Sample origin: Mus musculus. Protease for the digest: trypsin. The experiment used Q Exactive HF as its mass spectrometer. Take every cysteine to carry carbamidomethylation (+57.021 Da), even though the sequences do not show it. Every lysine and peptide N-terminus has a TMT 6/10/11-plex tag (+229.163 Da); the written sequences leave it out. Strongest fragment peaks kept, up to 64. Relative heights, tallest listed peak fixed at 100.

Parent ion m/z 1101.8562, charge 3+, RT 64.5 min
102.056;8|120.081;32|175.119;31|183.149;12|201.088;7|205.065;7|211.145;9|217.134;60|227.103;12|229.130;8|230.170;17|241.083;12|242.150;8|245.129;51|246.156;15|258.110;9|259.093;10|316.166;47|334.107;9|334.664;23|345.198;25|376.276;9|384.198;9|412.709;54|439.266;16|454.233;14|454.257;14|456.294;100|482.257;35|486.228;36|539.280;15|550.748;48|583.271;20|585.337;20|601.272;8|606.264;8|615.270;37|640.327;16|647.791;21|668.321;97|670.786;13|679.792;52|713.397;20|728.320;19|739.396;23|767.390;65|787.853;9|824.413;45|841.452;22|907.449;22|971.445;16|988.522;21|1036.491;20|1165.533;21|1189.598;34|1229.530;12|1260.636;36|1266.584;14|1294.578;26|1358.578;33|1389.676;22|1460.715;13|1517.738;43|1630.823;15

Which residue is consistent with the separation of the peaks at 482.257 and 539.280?
The gap is 57.023, which matches glycine (G), residue mass 57.021.

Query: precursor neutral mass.
3302.547 Da [(m/z − 1.00728) × 3].

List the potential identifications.
DHGEVGM[Oxidation]EEEPFALGAEASNFQQEPIAR
P(correct): 0.99

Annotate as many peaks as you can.
ion	m/z
y4	456.29
b4	668.32
b5	767.39
internal PF-CO	217.13
b6 2+	412.71
b10 2+	679.79
internal PF	245.13
b8 2+	550.75
internal PFA	316.17
b6	824.41
y14	1517.74
b9 2+	615.27
y11	1260.64
b7 2+	486.23
b2	482.26
y10	1189.60
b10	1358.58
immonium F	120.08
y1	175.12
b10-CH4SO	1294.58
b1	345.20
b4 2+	334.66
a5	739.40
y12	1389.68
y7	841.45
b7-CH4SO	907.45
y8	988.52
b9-CH4SO	1165.53
y5	585.34
b8-CH4SO	1036.49
y6	713.40
b11 2+	728.32
tag ion	230.17
b7	971.45
y4-NH3	439.27
a4	640.33
b3	539.28
y15	1630.82
y2	246.16
a2	454.26
y13	1460.72
b10-H2O 2+	670.79
internal EP	227.10
internal PI-CO	183.15
internal EE-H2O	241.08
b9	1229.53
internal EE	259.09
b5 2+	384.20
internal QE	258.11
internal GM[Oxidation]E	334.11
internal PI	211.15
immonium E	102.06
y2-NH3	229.13
b9-H2O 2+	606.26
internal ALG	242.15
internal GM[Oxidation]	205.07
internal AE	201.09

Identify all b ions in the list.
b1, b2, b3, b4, b5, b6, b7, b8, b9, b10 and b11.

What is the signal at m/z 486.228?
m/z 486.228 is labelled b7 2+, which refers to the first 7 residues (DHGEVGM), charge 2+.

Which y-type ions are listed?
y1, y2, y4, y5, y6, y7, y8, y10, y11, y12, y13, y14 and y15.